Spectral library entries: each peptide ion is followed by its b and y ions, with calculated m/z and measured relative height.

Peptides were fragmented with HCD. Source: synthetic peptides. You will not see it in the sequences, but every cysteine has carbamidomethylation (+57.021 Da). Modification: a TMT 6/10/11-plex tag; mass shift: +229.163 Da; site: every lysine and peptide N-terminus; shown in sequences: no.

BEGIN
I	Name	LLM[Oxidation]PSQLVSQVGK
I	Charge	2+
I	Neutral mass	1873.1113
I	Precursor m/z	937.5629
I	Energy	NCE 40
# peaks
* 343.254/100.0 = b1
* 376.276/23.0 = y1
* 433.297/52.0 = y2
* 456.338/81.0 = b2
* 532.366/27.0 = y3
* 603.374/13.0 = b3
* 660.424/14.0 = y4
* 747.456/41.0 = y5
* 787.459/2.0 = b5
* 846.525/14.0 = y6
* 915.517/4.0 = b6
* 959.609/8.0 = y7
* 1028.601/2.0 = b7
* 1087.667/4.0 = y8
* 1174.699/2.0 = y9
* 1271.752/10.0 = y10
END

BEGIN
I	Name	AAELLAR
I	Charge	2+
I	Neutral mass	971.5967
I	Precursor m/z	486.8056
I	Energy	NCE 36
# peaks
* 175.119/97.0 = y1
* 246.156/4.0 = y2
* 301.207/15.0 = b1
* 372.244/14.0 = b2
* 472.324/28.0 = y4
* 501.287/74.0 = b3
* 601.367/4.0 = y5
* 614.371/100.0 = b4
* 672.404/16.0 = y6
* 727.455/55.0 = b5
END

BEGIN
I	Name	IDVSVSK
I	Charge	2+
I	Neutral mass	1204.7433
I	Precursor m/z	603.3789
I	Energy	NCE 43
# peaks
* 343.254/26.0 = b1
* 376.276/25.0 = y1
* 458.281/100.0 = b2
* 463.308/42.0 = y2
* 557.350/22.0 = b3
* 562.376/14.0 = y3
* 644.382/32.0 = b4
* 649.408/27.0 = y4
* 743.450/9.0 = b5
* 748.477/20.0 = y5
* 830.482/5.0 = b6
* 863.504/16.0 = y6
END

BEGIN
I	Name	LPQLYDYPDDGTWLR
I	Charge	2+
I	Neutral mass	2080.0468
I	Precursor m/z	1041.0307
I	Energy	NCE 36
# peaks
* 175.119/22.0 = y1
* 288.203/4.0 = y2
* 343.254/100.0 = b1
* 440.307/4.0 = b2
* 474.282/6.0 = y3
* 568.366/16.0 = b3
* 575.330/2.0 = y4
* 632.352/98.0 = y5
* 681.450/10.0 = b4
* 747.378/36.0 = y6
* 844.513/4.0 = b5
* 862.405/2.0 = y7
* 869.907/2.0 = y14^2+
* 959.540/21.0 = b6
* 1122.521/33.0 = y9
* 1237.548/5.0 = y10
* 1334.683/1.0 = b9
* 1400.612/5.0 = y11
* 1449.710/2.0 = b10
* 1513.696/2.0 = y12
* 1738.807/4.0 = y14
END